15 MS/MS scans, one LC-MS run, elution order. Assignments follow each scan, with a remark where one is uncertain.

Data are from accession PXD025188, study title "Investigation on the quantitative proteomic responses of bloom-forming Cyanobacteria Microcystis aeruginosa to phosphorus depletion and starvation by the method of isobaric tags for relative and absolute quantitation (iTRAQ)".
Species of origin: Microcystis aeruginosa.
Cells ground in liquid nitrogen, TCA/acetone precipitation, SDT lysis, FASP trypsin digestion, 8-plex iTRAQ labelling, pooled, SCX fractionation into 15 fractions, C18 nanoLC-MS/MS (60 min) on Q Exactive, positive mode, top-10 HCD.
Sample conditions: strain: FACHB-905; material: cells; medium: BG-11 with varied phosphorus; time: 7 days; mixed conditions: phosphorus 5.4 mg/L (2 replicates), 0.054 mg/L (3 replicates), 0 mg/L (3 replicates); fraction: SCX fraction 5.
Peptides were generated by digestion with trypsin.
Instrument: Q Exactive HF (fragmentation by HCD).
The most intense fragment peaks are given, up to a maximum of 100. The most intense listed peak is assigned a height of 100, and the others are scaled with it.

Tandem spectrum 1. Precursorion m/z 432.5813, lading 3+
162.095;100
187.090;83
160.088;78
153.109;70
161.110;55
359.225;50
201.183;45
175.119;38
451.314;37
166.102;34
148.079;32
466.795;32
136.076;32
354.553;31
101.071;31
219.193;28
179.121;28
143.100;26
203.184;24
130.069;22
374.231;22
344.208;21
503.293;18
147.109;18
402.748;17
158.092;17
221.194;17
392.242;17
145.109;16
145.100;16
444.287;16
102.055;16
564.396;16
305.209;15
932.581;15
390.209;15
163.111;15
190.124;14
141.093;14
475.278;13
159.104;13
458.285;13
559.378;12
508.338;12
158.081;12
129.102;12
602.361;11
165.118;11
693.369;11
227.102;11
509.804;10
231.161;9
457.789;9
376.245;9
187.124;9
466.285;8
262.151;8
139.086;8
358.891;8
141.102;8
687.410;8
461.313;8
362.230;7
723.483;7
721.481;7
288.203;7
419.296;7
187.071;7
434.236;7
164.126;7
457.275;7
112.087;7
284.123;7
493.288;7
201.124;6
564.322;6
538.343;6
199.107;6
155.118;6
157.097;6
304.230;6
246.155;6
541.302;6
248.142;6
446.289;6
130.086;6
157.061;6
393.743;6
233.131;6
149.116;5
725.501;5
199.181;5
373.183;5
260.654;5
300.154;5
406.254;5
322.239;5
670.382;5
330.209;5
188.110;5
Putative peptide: [iTRAQ8plex]-STAEVIQSR picked at isotope +1
Probability: 90%
Other possibilities: none
Peaks accounted for:
101.071  imm Q
102.055  imm E
112.087  imm R-NH3
158.092  y1-NH3
175.119  y1
262.151  y2
373.183  y3-NH3
390.209  y3
392.242  b1
475.278  b2-H2O
493.288  b2
503.293  y4
564.322  b3
602.361  y5
693.369  b4

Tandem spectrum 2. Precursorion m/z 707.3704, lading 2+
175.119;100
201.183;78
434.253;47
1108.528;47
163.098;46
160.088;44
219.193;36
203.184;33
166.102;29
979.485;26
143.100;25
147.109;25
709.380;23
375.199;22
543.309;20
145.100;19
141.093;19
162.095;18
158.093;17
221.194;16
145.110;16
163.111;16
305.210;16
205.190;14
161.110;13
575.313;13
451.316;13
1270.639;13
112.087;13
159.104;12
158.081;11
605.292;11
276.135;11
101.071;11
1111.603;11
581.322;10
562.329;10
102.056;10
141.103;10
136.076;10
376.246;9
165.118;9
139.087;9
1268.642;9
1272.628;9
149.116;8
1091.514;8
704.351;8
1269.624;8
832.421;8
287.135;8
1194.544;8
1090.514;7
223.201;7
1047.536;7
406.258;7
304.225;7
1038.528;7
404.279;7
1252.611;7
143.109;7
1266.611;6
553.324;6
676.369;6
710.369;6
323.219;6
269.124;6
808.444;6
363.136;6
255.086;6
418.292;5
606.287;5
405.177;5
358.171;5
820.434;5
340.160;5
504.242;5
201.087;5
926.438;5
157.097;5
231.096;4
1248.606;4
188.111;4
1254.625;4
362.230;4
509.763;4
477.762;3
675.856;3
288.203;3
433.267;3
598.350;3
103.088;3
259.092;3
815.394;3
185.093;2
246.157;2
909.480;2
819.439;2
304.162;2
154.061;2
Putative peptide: [iTRAQ8plex]-EFQVTEAER picked at isotope +1
Probability: 99%
Other possibilities: none
Peaks accounted for:
101.071  imm Q
102.056  imm E
112.087  imm R-NH3
158.093  y1-NH3
175.119  y1
287.135  y2-NH3
304.162  y2
305.210  cleaved tag
358.171  y3-NH3
375.199  y3
406.258  a1
434.253  b1
504.242  y4
553.324  a2
581.322  b2
605.292  y5
704.351  y6
709.380  b3
808.444  b4
815.394  y7-NH3
832.421  y7
909.480  b5
979.485  y8
1038.528  b6

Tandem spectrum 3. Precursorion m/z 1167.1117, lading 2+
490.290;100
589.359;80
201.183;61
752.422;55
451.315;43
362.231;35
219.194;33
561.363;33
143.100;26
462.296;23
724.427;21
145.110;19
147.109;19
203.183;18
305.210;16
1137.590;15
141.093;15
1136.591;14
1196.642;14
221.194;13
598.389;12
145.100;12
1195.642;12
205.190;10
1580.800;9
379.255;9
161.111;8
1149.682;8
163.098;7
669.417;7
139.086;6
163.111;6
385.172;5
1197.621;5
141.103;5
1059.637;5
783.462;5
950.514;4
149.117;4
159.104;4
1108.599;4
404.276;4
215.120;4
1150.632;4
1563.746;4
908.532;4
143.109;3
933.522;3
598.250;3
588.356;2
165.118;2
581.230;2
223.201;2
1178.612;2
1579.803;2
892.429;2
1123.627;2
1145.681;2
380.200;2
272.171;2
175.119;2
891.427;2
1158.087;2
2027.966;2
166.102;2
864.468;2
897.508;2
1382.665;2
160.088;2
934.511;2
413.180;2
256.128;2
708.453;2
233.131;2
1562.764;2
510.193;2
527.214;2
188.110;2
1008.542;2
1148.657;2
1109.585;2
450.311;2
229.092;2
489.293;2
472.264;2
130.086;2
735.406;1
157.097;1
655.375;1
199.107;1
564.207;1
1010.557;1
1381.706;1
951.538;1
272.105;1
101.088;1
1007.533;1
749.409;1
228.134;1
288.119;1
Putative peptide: [iTRAQ8plex]-GQVYPTGEPSNNNAFK[iTRAQ8plex] picked at isotope +2
Probability: 98%
Other possibilities: none
Peaks accounted for:
199.107  int. PT
228.134  int. QV
229.092  int. NN
256.128  int. PTG
288.119  int. TGE
305.210  cleaved tag
362.231  b1
385.172  int. PTGE
413.180  int. PSNN
451.315  y1
462.296  a2
490.290  b2
561.363  a3
589.359  b3
598.389  y2
669.417  y3
724.427  a4
735.406  b4-NH3
752.422  b4
783.462  y4
897.508  y5
950.514  b6
1007.533  b7
1008.542  b7+i
1136.591  b8
1137.590  b8+i
1178.612  y8-NH3
1195.642  y8
1196.642  y8+i
1381.706  y10
1562.764  y12-NH3
1579.803  y12
1580.800  y12+i

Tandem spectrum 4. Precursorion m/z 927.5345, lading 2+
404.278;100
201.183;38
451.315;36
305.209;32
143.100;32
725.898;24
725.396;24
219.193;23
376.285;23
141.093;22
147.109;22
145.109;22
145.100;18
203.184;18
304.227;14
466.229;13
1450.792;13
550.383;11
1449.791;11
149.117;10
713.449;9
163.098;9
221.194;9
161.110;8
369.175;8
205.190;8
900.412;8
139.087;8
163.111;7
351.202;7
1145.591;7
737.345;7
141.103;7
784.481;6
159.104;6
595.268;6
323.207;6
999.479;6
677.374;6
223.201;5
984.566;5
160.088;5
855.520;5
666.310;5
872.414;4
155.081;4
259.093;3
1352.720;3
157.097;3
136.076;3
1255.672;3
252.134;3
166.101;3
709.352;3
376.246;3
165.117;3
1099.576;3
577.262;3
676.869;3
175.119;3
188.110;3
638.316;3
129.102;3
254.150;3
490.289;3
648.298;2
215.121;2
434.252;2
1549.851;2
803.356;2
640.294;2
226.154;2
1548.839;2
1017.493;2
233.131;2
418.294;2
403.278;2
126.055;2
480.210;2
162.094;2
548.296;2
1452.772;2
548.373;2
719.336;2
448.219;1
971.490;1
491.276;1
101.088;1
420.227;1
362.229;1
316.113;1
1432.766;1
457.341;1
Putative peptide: [iTRAQ8plex]-VPPGVDEAAYVK[iTRAQ8plex] picked at isotope +1
Probability: 99%
Other possibilities: none
Peaks accounted for:
136.076  imm Y
252.134  int. PPG
254.150  int. PGV
305.209  cleaved tag
316.113  int. DEA
351.202  int. PPGV
369.175  int. PGVD
376.285  a1
404.278  b1
451.315  y1
466.229  int. PPGVD
550.383  y2
595.268  int. PPGVDE
676.869  y10²⁺
677.374  y10²⁺+i
713.449  y3
725.396  y11²⁺
725.898  y11²⁺+i
784.481  y4
855.520  y5
984.566  y6
1099.576  y7
1255.672  y9
1352.720  y10
1432.766  y11-NH3
1449.791  y11
1450.792  y11+i

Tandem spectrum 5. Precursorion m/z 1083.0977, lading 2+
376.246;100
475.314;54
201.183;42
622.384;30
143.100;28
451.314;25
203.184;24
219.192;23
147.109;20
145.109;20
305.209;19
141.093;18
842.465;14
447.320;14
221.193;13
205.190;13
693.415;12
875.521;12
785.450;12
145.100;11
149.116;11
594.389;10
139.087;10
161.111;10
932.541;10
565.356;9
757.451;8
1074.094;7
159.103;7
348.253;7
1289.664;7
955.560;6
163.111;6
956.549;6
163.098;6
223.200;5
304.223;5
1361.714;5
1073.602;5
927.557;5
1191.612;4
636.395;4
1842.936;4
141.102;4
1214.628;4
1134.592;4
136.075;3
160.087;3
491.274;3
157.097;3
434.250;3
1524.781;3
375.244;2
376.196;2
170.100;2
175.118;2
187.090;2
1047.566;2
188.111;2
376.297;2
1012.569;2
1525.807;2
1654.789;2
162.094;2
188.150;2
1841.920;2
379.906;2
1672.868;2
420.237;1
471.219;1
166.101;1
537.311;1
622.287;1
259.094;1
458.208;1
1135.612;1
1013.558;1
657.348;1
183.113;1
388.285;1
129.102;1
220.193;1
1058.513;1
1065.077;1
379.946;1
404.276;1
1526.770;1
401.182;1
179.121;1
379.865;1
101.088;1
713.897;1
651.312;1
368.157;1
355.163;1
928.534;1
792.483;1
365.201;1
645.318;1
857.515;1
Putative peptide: [iTRAQ8plex]-AVFYGLGSDGTVGANK[iTRAQ8plex] picked at isotope +1
Probability: 99%
Other possibilities: none
Peaks accounted for:
129.102  int. VG-CO
136.075  imm Y
157.097  int. VG
305.209  cleaved tag
348.253  a1
368.157  int. FYG
376.246  b1
447.320  a2
451.314  y1
475.314  b2
565.356  y2
594.389  a3
622.384  b3
636.395  y3
693.415  y4
757.451  a4
785.450  b4
792.483  y5
842.465  b5
875.521  y6-H2O
932.541  y7-H2O
1012.569  b7
1047.566  y8-H2O
1134.592  y9-H2O
1191.612  y10-H2O
1214.628  b9
1361.714  y12-H2O
1524.781  y13-H2O

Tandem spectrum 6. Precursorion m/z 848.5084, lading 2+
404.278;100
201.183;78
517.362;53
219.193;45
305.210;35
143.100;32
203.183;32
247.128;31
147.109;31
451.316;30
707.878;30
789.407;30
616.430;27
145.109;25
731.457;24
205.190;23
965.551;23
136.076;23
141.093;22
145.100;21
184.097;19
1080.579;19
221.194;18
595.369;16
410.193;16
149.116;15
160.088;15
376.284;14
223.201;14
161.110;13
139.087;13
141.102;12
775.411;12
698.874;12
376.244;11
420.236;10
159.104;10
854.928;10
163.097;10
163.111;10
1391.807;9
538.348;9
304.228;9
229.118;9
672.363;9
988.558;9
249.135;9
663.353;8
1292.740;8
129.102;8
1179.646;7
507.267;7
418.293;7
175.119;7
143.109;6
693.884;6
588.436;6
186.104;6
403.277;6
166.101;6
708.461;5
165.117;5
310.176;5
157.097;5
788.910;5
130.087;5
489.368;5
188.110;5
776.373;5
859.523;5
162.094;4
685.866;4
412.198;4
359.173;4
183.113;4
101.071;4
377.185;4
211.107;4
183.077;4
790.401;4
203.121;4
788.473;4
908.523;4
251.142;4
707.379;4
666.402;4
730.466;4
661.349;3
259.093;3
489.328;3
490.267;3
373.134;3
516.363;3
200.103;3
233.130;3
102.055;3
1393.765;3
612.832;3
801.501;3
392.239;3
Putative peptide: [iTRAQ8plex]-VLVN[Deamidated]GAELGSK[iTRAQ8plex]
Probability: 99%
Other possibilities: none
Peaks accounted for:
102.055  imm E
305.210  cleaved tag
373.134  int. N[Deamidated]GAE
376.284  a1
404.278  b1
451.316  y1
489.368  a2
517.362  b2
538.348  y2
588.436  a3
595.369  y3
616.430  b3
731.457  b4
788.473  b5
859.523  b6
908.523  y6
965.551  y7
988.558  b7
1080.579  y8
1179.646  y9
1292.740  y10

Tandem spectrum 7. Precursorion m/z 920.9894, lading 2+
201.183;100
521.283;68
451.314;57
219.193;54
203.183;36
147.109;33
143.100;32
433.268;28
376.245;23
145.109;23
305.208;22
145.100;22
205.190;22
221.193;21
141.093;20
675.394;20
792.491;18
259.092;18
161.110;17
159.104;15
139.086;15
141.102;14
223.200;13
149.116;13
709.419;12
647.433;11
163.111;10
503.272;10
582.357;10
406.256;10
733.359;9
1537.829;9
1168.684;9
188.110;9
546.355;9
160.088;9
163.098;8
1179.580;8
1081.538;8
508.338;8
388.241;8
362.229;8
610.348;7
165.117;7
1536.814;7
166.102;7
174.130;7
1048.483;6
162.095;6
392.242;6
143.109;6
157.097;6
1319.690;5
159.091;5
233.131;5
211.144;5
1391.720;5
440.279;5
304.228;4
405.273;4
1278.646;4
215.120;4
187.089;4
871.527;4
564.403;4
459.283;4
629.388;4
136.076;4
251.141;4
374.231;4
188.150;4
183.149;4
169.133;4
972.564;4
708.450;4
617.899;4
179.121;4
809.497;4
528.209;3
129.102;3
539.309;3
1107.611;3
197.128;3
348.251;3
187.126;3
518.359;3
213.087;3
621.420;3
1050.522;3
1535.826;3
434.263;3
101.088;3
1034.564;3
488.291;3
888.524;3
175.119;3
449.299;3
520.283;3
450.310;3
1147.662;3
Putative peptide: [iTRAQ8plex]-TDPDWEPIMK[iTRAQ8plex] picked at isotope +1
Probability: 99%
Other possibilities: none
Peaks accounted for:
159.091  imm W
305.208  cleaved tag
406.256  b1
451.314  y1
503.272  b2-H2O
521.283  b2
582.357  y2
733.359  b4
792.491  y4
1048.483  b6
1107.611  y6
1319.690  y8

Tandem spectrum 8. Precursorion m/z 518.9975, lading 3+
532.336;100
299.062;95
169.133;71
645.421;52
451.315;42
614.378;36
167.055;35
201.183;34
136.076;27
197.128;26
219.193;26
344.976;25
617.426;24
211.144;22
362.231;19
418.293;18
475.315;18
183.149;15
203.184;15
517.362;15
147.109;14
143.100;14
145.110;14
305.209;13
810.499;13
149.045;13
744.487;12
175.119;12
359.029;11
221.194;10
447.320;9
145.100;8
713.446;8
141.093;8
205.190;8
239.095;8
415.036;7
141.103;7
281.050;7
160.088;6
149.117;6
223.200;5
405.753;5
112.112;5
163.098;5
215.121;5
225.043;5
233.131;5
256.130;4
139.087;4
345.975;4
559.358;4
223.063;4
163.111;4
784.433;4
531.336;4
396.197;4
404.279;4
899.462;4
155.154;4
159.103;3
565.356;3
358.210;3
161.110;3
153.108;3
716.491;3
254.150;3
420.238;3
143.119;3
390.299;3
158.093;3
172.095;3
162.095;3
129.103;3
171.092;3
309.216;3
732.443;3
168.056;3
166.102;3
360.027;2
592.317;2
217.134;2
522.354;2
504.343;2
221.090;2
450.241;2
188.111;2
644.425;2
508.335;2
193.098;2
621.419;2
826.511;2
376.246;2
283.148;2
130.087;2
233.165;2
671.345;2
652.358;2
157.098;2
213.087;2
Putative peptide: [iTRAQ8plex]-GLGIVPVYK[iTRAQ8plex] picked at isotope +1
Probability: 99%
Other possibilities: none
Peaks accounted for:
136.076  imm Y
305.209  cleaved tag
362.231  b1
405.753  y4²⁺
447.320  a2
451.315  y1
475.315  b2
504.343  a3
532.336  b3
614.378  y2
617.426  a4
645.421  b4
713.446  y3
716.491  a5
744.487  b5
810.499  y4

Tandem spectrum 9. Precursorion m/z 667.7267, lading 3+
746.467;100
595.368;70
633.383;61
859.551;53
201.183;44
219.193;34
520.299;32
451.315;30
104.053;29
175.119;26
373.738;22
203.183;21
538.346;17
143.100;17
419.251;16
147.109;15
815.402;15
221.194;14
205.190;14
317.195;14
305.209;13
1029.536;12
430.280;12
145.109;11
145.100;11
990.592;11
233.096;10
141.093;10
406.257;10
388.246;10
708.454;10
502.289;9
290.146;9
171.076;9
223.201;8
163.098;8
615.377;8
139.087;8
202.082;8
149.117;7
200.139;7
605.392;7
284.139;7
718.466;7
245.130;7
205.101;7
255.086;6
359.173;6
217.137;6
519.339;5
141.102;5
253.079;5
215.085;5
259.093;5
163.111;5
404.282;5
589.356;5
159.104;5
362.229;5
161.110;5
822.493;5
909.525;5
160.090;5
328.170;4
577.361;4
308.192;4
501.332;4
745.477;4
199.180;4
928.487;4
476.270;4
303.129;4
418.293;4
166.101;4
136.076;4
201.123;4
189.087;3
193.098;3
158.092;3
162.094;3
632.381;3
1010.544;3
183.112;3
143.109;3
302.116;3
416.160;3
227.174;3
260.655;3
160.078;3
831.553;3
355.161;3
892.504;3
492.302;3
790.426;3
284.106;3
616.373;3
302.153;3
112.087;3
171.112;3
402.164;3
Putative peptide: [iTRAQ8plex]-NTLLIMTSNIGSK[iTRAQ8plex] picked at isotope +1
Probability: 98%
Other possibilities: none
Peaks accounted for:
104.053  imm M
171.076  int. TS-H2O
171.112  int. IG
189.087  int. TS
199.180  int. LL-CO
202.082  int. SN
205.101  int. MT-CO
215.085  int. MT-H2O
217.137  int. IM-CO
227.174  int. LL
233.096  int. MT
245.130  int. IM
303.129  int. TSN
305.209  cleaved tag
419.251  b1
451.315  y1
492.302  a2
502.289  b2-H2O
520.299  b2
538.346  y2
577.361  y3-H2O
595.368  y3
605.392  a3
615.377  b3-H2O
633.383  b3
708.454  y4
746.467  b4
822.493  y5
831.553  a5
859.551  b5
892.504  y6-NH3
909.525  y6
990.592  b6

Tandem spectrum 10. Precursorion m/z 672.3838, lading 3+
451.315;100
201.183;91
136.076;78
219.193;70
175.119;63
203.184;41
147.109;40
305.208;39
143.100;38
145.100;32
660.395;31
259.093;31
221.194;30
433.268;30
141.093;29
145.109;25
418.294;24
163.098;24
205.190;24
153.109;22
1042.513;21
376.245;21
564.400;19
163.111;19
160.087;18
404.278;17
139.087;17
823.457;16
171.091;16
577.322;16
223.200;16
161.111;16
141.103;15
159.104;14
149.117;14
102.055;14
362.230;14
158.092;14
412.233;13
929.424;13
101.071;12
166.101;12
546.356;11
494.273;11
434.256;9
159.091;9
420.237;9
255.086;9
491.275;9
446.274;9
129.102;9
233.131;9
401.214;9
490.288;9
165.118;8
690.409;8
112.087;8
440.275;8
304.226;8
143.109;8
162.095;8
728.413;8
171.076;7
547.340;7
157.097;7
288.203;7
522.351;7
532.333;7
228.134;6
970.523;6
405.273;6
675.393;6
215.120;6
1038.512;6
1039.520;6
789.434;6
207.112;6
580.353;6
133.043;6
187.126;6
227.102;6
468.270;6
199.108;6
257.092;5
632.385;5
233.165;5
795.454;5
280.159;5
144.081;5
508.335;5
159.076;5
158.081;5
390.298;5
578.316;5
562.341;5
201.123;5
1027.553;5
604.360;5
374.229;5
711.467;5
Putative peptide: [iTRAQ8plex]-QLNYFGTSSFIK[iTRAQ8plex] picked at isotope +2
Probability: 99%
Other possibilities: none
Peaks accounted for:
101.071  imm Q
136.076  imm Y
305.208  cleaved tag
405.273  a1
433.268  b1
451.315  y1
546.356  b2
564.400  y2
660.395  b3
711.467  y3
823.457  b4
970.523  b5
1027.553  b6

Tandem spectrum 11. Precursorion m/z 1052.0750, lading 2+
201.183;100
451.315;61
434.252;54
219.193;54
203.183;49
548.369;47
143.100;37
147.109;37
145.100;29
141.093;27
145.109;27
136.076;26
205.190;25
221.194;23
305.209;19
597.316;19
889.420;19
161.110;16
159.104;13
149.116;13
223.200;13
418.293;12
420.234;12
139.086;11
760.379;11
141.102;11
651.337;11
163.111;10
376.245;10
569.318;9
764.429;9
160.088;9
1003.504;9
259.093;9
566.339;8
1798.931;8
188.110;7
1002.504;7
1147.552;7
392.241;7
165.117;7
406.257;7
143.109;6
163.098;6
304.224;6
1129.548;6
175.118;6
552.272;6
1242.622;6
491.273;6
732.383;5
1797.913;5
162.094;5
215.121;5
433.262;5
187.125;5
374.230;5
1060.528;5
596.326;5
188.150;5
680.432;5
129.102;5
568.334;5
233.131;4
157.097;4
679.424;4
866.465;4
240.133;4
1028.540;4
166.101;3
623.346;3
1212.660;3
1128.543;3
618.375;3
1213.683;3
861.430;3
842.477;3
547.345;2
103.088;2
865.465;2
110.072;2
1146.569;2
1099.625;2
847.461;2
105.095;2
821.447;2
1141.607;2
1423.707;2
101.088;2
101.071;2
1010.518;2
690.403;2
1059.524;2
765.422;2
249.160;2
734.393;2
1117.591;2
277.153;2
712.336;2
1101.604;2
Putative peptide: [iTRAQ8plex]-EYYELGSLYLDK[iTRAQ8plex] picked at isotope +2
Probability: 99%
Other possibilities: none
Peaks accounted for:
136.076  imm Y
305.209  cleaved tag
406.257  a1
434.252  b1
451.315  y1
566.339  y2
569.318  a2
597.316  b2
679.424  y3
680.432  y3+i
732.383  a3
760.379  b3
842.477  y4
861.430  a4
889.420  b4
1002.504  b5
1003.504  b5+i
1059.524  b6
1060.528  b6+i
1099.625  y7
1128.543  b7-H2O
1129.548  b7-H2O+i
1146.569  b7

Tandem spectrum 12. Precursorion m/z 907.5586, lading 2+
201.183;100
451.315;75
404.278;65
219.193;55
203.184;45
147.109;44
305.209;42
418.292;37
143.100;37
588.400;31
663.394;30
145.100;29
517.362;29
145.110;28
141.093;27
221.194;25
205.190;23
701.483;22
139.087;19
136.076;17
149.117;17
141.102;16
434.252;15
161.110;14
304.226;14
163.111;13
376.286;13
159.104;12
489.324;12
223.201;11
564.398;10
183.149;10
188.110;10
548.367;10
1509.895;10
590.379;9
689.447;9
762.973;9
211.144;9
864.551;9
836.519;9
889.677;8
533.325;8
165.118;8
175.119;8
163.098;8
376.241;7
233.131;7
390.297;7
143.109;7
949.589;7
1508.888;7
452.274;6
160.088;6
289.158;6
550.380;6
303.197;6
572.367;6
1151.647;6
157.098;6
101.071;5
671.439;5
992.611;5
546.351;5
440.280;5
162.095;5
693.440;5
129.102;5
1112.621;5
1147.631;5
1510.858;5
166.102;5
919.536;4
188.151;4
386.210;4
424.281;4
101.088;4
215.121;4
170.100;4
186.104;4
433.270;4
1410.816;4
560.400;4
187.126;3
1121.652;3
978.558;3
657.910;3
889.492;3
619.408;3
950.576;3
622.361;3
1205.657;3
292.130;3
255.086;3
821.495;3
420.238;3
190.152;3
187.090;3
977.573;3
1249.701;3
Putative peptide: [iTRAQ8plex]-VLALYQQELK[iTRAQ8plex] picked at isotope +1
Probability: 99%
Other possibilities: none
Peaks accounted for:
101.071  imm Q
136.076  imm Y
305.209  cleaved tag
376.286  a1
404.278  b1
451.315  y1
517.362  b2
560.400  a3
564.398  y2
588.400  b3
693.440  y3
701.483  b4
821.495  y4
864.551  b5
992.611  b6
1112.621  y6
1249.701  b8

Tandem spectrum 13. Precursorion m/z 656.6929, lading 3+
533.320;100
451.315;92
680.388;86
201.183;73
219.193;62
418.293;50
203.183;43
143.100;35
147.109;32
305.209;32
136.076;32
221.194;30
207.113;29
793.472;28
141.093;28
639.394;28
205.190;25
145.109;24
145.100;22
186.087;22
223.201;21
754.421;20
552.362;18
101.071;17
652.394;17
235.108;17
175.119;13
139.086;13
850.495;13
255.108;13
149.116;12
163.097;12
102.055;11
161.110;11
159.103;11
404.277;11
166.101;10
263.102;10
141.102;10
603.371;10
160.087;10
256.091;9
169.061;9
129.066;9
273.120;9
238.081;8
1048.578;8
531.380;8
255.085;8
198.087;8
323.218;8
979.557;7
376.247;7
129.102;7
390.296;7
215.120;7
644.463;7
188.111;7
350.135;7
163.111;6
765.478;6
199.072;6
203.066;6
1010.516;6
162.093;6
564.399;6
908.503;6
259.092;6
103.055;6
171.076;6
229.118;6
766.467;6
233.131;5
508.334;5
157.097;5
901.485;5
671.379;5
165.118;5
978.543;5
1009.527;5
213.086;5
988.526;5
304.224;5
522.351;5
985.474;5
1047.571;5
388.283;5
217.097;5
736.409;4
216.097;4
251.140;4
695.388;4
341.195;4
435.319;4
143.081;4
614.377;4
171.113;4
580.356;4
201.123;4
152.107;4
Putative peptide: [iTRAQ8plex]-LDFIGQSFDSTK[iTRAQ8plex] picked at isotope +2
Probability: 99%
Other possibilities: none
Peaks accounted for:
101.071  imm Q
255.108  int. GQS-H2O
273.120  int. GQS
305.209  cleaved tag
350.135  int. SFD
390.296  a1
418.293  b1
451.315  y1
533.320  b2
552.362  y2
639.394  y3
652.394  a3
680.388  b3
736.409  y4-H2O
754.421  y4
765.478  a4
793.472  b4
850.495  b5
901.485  y5
978.543  b6
988.526  y6
1047.571  b7-H2O
1048.578  b7-H2O+i

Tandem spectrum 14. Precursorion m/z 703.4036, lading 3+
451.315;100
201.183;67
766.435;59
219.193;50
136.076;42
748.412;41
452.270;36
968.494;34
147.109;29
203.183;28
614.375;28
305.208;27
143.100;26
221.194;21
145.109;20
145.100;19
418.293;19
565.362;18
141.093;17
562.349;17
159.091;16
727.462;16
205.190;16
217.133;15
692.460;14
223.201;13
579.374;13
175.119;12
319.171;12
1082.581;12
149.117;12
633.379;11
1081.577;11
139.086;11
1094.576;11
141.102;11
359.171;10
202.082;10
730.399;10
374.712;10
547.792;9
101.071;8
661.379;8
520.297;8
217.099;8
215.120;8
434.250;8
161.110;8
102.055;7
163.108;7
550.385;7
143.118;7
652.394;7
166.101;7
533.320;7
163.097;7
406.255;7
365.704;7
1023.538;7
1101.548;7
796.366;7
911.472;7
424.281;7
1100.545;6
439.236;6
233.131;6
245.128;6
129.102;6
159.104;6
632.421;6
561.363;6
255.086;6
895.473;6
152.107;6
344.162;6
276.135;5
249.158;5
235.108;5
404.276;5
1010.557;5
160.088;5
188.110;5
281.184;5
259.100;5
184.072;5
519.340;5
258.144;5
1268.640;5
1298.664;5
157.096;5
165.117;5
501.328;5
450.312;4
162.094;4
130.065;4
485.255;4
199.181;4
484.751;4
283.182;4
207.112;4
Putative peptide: [iTRAQ8plex]-TNLDYGIFSVIQK[iTRAQ8plex] picked at isotope +2
Probability: 99%
Other possibilities: none
Peaks accounted for:
101.071  imm Q
136.076  imm Y
305.208  cleaved tag
406.255  b1
451.315  y1
520.297  b2
561.363  y2-H2O
562.349  y2-NH3
579.374  y2
633.379  b3
692.460  y3
730.399  b4-H2O
748.412  b4
911.472  b5
968.494  b6
1081.577  b7
1082.581  b7+i
1298.664  b9-NH3

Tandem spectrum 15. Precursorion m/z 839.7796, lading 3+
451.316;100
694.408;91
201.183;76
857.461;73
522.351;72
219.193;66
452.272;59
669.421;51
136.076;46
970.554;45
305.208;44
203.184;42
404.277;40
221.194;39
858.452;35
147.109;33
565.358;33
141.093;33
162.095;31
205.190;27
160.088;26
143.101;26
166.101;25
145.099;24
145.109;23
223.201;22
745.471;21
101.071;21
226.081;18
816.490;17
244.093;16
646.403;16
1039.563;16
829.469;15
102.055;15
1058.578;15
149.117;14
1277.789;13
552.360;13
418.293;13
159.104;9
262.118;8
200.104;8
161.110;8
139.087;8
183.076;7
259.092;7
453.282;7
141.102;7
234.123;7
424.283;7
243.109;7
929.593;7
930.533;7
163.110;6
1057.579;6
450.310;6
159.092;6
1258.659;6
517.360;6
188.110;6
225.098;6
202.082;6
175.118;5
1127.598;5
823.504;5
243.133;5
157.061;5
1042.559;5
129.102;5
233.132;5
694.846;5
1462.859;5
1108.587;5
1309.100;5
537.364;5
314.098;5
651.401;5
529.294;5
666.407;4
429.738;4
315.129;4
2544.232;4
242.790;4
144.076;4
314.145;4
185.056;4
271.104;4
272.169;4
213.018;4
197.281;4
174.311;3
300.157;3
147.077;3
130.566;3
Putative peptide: [iTRAQ8plex]-FLEYLSSNEAQNFFAK[iTRAQ8plex] picked at isotope +1
Probability: 75%
Other possibilities: [iTRAQ8plex]-FLEYLSSN[Deamidated]EAQNFFAK[iTRAQ8plex] 20%
Deamidation and a 13C precursor both add about 1 Da.
Peaks accounted for (first sequence):
101.071  imm Q
102.055  imm E
136.076  imm Y
305.208  cleaved tag
314.145  int. AQN
315.129  int. NEA
424.283  a1
451.316  y1
522.351  y2
537.364  a2
565.358  b2
666.407  a3
669.421  y3
694.408  b3
816.490  y4
829.469  a4
857.461  b4
930.533  y5
970.554  b5
1039.563  b6-H2O
1057.579  b6
1058.578  y6
1258.659  b8